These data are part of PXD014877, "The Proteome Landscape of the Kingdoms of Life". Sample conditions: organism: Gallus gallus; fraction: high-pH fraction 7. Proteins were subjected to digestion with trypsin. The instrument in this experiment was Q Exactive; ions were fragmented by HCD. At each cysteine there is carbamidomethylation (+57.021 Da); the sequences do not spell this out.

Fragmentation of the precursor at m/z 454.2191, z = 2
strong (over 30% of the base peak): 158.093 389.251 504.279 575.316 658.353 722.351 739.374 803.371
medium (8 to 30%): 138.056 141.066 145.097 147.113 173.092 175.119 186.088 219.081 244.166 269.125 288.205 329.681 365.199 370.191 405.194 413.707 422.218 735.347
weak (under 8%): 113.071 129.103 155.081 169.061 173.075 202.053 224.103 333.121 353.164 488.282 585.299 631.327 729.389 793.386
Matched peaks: 175.12 y1, 288.21 y2, 389.25 y3, 504.28 y4, 575.32 y5, 722.35 y6, 793.39 y7, 186.09 b2, 333.12 b3, 658.35 y6-CH4SO, 353.16 y6-NH3 2+, 729.39 y7-CH4SO, 169.06 b2-NH3, 269.13 b3-CH4SO, 158.09 a2, 422.22 precursor-CH4SO 2+, 219.08 AM[Oxidation] internal
Suggested sequence: NAM[Oxidation]ADTLR - 99%
Modified residues: oxidation on M3; Theoretical neutral mass: 906.4229 Da; Error: +0.8 ppm; Explained intensity: 58%; Bond coverage: 7 of 7; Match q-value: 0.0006; From protein: Lectin, mannose binding 1 like (LMAN1L, Q5F3E6); Protein positions: 401-408; Precursor neutral mass: 906.424 Da; Residues whose order the peaks leave open: none